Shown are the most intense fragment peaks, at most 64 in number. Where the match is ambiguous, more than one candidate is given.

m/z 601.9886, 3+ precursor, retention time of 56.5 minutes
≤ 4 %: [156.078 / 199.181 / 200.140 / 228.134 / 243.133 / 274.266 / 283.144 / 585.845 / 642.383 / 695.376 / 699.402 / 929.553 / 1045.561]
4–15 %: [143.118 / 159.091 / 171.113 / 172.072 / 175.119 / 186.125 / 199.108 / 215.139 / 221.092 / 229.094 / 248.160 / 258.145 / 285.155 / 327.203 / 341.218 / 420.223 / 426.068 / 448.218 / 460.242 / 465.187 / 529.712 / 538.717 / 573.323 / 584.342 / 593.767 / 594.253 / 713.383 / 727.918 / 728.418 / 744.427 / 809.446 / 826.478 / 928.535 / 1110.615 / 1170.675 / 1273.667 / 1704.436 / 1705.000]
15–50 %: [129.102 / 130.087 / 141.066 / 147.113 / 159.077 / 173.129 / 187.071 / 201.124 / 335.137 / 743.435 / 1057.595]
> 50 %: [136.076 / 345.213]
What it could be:
1) GEYGNLIEK[Carbamidomethyl]GIIDPTK - 0.75
2) none of these - 0.25
Assigned peaks:
129.102	y1-H2O
130.087	y1-NH3
136.076	imm(Y)
143.118	int. GI-CO
147.113	y1
159.077	a2
171.113	int. GI
172.072	int. GN
187.071	b2
199.108	int. PT
200.140	int. NL-CO
215.139	int. IE-CO
221.092	int. YG
228.134	int. NL
243.133	int. IE
248.160	y2
285.155	int. GNL
327.203	y3-H2O
335.137	int. YGN
341.218	int. NLI
345.213	y3
448.218	int. YGNL
460.242	y4
573.323	y5
585.845	y10 2+
642.383	y11 2+
699.402	y12 2+
727.918	y13 2+
728.418	y13 2+ isotope
743.435	y7
809.446	y14 2+
928.535	y8
1057.595	y9
1170.675	y10

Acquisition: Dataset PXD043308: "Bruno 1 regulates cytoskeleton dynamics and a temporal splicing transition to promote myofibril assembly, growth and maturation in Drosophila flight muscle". Organism: Drosophila melanogaster. Sample details: material: flight muscle. Protease: trypsin. The peptide ions were fragmented by HCD; the mass spectrometer was Q Exactive HF.